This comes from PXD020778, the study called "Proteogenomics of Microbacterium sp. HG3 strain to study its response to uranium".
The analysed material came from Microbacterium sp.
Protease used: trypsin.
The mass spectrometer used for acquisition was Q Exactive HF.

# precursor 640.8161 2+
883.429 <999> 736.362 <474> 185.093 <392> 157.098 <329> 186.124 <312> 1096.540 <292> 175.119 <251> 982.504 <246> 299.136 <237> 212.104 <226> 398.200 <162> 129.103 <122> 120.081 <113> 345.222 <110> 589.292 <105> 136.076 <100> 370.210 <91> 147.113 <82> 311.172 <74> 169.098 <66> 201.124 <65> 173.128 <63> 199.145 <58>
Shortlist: {"SPNVFFEDVAR": 0.99}
Modifications: none | Precursor error: -1.6 ppm | Cleavages seen: 7 of 10 | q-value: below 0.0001 | Neutral mass: 1279.618 Da
Matched peaks: 175.12 = y1 | 345.22 = y3 | 589.29 = y5 | 736.36 = y6 | 883.43 = y7 | 982.50 = y8 | 1096.54 = y9 | 185.09 = b2 | 299.14 = b3 | 398.20 = b4 | 157.10 = a2 | 370.21 = a4 | 212.10 = int(PN) | 311.17 = int(PNV) | 120.08 = Imm-F